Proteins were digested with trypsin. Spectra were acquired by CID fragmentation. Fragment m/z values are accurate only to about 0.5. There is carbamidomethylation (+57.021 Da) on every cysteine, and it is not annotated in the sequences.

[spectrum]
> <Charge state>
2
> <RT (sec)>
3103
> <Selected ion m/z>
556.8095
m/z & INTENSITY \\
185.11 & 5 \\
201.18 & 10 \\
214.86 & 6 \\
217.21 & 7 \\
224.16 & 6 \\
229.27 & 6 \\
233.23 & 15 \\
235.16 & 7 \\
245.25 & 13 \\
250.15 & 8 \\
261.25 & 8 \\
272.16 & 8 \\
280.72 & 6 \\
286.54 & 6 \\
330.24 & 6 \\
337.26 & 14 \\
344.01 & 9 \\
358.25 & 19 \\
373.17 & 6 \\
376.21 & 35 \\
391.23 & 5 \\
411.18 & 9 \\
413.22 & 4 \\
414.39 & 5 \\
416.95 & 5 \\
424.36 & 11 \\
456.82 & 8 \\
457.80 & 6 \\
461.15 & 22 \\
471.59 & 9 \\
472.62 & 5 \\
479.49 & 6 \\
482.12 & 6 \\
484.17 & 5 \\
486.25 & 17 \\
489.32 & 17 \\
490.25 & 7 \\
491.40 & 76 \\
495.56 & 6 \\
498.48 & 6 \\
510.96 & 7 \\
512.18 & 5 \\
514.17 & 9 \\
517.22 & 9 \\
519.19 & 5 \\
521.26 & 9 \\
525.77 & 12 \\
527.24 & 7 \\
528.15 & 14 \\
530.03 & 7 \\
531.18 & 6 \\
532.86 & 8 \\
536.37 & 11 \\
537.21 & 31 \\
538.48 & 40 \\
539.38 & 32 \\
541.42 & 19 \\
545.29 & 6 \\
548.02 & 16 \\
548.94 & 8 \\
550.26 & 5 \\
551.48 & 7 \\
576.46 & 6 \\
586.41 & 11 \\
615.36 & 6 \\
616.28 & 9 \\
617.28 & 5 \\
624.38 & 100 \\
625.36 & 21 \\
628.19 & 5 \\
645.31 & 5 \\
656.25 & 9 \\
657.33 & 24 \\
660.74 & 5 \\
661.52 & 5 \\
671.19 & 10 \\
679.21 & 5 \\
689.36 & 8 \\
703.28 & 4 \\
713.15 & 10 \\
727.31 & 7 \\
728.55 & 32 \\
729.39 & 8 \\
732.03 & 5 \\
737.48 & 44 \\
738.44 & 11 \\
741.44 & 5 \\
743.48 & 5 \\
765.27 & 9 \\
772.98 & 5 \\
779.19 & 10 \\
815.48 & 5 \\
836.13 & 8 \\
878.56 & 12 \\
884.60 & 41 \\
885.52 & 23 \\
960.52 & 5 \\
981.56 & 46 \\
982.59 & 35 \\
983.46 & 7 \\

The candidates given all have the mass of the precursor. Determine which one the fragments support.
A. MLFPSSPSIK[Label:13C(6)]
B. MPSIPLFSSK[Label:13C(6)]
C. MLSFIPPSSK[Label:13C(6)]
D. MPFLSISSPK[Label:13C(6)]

Answer: D
Counting the matched b and y ions gives 8 for A, 6 for B, 10 for C and 15 for D.

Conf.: firm, 99%
Peak labels:
201.18: a2
229.27: b2
233.23: y2-NH3
250.15: y2
337.26: y3
358.25: b3-H2O
376.21: b3
424.36: y4
489.32: b4
490.25: b4 M+1
491.40: y9++
537.21: y5
548.02: precursor-H2O++
576.46: b5
624.38: y6
625.36: y6 M+1
689.36: b6
737.48: y7
738.44: y7 M+1
884.60: y8
885.52: y8 M+1
960.52: b9
981.56: y9
982.59: y9 M+1